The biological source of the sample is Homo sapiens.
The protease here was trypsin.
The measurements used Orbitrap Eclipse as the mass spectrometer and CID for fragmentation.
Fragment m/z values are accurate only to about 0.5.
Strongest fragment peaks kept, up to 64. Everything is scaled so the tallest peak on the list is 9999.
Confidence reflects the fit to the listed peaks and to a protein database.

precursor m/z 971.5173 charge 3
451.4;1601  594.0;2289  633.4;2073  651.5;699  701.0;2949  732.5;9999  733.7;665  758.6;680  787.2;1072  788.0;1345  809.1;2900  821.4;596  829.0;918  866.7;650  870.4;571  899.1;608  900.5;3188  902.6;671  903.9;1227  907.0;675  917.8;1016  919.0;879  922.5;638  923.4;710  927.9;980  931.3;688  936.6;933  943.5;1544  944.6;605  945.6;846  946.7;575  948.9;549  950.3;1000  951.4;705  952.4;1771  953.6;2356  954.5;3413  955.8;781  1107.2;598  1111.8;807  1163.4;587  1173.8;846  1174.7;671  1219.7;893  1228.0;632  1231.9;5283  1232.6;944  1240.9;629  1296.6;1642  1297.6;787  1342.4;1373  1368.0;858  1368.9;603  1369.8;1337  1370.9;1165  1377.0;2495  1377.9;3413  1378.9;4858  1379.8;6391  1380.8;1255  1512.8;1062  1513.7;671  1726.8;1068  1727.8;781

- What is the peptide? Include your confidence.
    (tmtpro)-GLSQMTTSADTDVDTSK(tmtpro)DK(tmtpro): firm, 99%

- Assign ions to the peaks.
  y1 451.4
y5^2 594.0
y6^2 651.5
y7^2 701.0
y8^2 758.6
y9^2 809.1
y10^2 866.7
y12^2 945.6
y15^2 1111.8
y17^2 1219.7
b5 821.4
b6 922.5
b10 1296.6
b12 1512.8
b14 1726.8
b18^2 1231.9
y12-H2O^2 936.6
b16-H2O^2 948.9
b10+i 1297.6
b12+i 1513.7
b14+i 1727.8

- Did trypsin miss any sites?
  Missed cleavages: 1; C-terminal to K17.

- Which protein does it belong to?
  Beta-adducin (ADD2, P35612), residues 665 to 683.

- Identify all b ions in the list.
  b5, b6, b10, b12, b14 and b18.